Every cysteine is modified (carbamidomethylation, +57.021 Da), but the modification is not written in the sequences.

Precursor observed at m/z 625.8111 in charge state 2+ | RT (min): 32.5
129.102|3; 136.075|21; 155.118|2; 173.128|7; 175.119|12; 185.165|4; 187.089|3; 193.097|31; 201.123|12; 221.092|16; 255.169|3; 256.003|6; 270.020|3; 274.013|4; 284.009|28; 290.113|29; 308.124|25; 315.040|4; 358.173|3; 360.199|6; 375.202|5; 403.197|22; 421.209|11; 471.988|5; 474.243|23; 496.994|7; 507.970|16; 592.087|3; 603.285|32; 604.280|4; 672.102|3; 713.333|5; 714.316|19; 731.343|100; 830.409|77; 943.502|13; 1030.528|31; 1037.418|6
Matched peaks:
m/z 136.08: immonium Y
m/z 173.13: int SL-CO
m/z 175.12: y1
m/z 193.10: a2
m/z 201.12: int SL
m/z 221.09: b2
m/z 290.11: b3-H2O
m/z 308.12: b3
m/z 360.20: y3
m/z 403.20: b4-H2O
m/z 421.21: b4
m/z 474.24: y4
m/z 603.29: y5
m/z 713.33: y6-H2O
m/z 714.32: y6-NH3
m/z 731.34: y6
m/z 830.41: y7
m/z 943.50: y8
m/z 1030.53: y9
Rank 1: GYSLVQENGQR [very high, 99%]
Molecular formula: C52H83N17O19; Theoretical neutral mass: 1249.6051 Da; Error: +2.0 ppm; Protein: APOBEC1 complementation factor (A1CF, Q9NQ94); Species: Homo sapiens

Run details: Sample: Homo sapiens. Fragmentation | HCD.